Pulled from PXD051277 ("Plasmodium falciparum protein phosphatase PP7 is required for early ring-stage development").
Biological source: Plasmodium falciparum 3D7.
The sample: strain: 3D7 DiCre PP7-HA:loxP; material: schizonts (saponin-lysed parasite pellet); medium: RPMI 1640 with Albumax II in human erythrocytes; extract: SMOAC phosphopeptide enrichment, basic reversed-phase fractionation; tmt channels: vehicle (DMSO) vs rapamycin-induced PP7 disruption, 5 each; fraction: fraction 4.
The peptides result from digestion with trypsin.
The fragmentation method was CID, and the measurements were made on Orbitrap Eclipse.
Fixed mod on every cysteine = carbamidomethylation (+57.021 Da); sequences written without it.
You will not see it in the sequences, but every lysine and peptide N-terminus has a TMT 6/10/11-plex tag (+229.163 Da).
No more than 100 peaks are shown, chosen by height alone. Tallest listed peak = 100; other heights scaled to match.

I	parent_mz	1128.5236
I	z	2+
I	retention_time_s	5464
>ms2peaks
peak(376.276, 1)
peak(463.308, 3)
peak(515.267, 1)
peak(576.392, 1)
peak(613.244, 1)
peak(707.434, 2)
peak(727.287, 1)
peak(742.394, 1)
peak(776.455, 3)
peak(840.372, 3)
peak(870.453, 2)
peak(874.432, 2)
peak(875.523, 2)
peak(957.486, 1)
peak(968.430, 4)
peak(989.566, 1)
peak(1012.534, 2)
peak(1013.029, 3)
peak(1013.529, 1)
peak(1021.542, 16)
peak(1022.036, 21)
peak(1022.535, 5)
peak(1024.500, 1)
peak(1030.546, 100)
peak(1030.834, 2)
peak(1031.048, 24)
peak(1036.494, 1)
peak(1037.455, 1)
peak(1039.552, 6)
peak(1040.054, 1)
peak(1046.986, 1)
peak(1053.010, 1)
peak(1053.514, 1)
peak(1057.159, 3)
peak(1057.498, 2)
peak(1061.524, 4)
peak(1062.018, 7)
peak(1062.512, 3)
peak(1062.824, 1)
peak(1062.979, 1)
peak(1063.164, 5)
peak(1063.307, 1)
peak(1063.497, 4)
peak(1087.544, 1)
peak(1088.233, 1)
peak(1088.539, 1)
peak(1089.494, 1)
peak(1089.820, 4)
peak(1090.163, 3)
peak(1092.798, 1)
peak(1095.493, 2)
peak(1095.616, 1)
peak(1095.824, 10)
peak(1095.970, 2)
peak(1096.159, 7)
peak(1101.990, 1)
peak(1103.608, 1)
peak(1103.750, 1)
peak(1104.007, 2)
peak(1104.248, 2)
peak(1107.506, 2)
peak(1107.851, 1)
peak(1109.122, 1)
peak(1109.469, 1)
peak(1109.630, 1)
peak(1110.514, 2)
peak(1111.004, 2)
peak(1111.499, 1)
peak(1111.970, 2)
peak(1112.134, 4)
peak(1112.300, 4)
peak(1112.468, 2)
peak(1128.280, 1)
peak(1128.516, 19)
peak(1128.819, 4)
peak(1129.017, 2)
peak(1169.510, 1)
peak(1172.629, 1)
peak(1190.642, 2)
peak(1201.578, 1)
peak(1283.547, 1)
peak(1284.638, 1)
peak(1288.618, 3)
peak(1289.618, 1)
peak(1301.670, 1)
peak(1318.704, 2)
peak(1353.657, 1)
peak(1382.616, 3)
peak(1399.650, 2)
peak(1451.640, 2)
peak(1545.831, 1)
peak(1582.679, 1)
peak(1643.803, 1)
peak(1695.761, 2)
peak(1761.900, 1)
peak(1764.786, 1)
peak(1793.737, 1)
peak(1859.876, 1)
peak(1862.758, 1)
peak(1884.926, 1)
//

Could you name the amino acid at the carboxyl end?
K (lysine).

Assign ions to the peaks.
376.276 is y1 +K; 463.308 is y2 +S; 576.392 is y3 +I; 707.434 is y4 +M; 874.432 is y5 +S[Phospho]; 1087.544 is y7 +NV; 1201.578 is y8 +N; 1288.618 is y9 +S; 1643.803 is y12 +NIQ; 1859.876 is y14 +SE; 613.244 is b3 +S[Phospho]SE; 727.287 is b4 +N; 840.372 is b5 +I; 968.430 is b6 +Q; 1169.510 is b8 +SN; 1283.547 is b9 +N; 1382.616 is b10 +V; 1793.737 is b13 +S[Phospho]MI; 776.455 is y5-H3PO4; 875.523 is y6-H3PO4; 989.566 is y7-H3PO4; 1103.608 is y8-H3PO4; 1190.642 is y9-H3PO4; 1318.704 is y10-H3PO4; 1399.650 is y10-NH3; 1545.831 is y12-H3PO4; 1761.900 is y14-H3PO4; 515.267 is b3-H3PO4; 742.394 is b5-H3PO4; 870.453 is b6-H3PO4; 957.486 is b7-H3PO4; 1037.455 is b7-H2O; 1284.638 is b10-H3PO4; 1451.640 is b11-H3PO4; 1582.679 is b12-H3PO4; 1695.761 is b13-H3PO4; 1862.758 is b14-H2O; 1088.539 is y7 isotope; 1289.618 is y9 isotope

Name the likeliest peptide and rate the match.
{"S[Phospho]SENIQSNNVS[Phospho]MISK": "95%"}

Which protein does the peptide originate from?
Nucleoside transporter 4 (PF3D7_0103200, Q8I2A8), residues 231 to 245.

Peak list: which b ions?
b3, b4, b5, b6, b8, b9, b10 and b13.